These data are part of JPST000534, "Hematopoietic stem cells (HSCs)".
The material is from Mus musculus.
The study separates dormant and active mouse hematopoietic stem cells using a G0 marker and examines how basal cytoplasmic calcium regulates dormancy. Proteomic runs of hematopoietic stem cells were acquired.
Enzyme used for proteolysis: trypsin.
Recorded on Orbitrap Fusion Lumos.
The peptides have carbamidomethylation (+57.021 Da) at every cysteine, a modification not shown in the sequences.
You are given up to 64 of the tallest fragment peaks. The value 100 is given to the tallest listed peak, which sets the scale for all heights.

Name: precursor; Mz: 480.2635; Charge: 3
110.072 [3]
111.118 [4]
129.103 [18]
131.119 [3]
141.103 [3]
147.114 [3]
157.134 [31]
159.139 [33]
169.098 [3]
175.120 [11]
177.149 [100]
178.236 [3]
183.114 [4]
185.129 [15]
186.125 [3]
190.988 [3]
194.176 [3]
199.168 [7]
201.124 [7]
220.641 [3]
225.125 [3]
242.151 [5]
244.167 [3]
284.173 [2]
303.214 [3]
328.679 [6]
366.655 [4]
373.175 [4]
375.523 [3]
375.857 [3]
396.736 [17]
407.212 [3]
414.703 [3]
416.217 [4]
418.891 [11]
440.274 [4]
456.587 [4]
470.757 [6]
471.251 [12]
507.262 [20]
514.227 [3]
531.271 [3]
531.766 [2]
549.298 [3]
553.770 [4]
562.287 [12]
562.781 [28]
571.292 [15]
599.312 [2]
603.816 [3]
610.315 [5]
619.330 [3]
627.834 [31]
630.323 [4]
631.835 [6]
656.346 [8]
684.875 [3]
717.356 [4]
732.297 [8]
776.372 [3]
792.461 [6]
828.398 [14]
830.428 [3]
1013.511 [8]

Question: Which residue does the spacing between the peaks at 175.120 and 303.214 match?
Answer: The observed gap, 128.094, agrees with the residue mass of lysine (K), 128.095.

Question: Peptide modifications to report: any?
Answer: The answer is no.

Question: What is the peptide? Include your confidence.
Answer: ALLQGKGDSEHKR
Probability correct: 0.99

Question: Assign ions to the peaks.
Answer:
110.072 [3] immonium H
111.118 [4] none
129.103 [18] none
131.119 [3] none
141.103 [3] none
147.114 [3] none
157.134 [31] a2
159.139 [33] none
169.098 [3] none
175.120 [11] y1
177.149 [100] none
178.236 [3] none
183.114 [4] none
185.129 [15] b2
186.125 [3] none
190.988 [3] none
194.176 [3] none
199.168 [7] none
201.124 [7] none
220.641 [3] y3²⁺
225.125 [3] none
242.151 [5] none
244.167 [3] none
284.173 [2] none
303.214 [3] y2
328.679 [6] y5²⁺
366.655 [4] none
373.175 [4] none
375.523 [3] none
375.857 [3] none
396.736 [17] none
407.212 [3] none
414.703 [3] y7²⁺
416.217 [4] none
418.891 [11] y11³⁺
440.274 [4] y3
456.587 [4] y12³⁺
470.757 [6] none
471.251 [12] none
507.262 [20] y9²⁺
514.227 [3] none
531.271 [3] none
531.766 [2] none
549.298 [3] none
553.770 [4] none
562.287 [12] y10-H2O²⁺
562.781 [28] y10-NH3²⁺
571.292 [15] y10²⁺
599.312 [2] none
603.816 [3] none
610.315 [5] none
619.330 [3] none
627.834 [31] y11²⁺
630.323 [4] none
631.835 [6] none
656.346 [8] y5
684.875 [3] none
717.356 [4] none
732.297 [8] none
776.372 [3] none
792.461 [6] none
828.398 [14] y7
830.428 [3] none
1013.511 [8] y9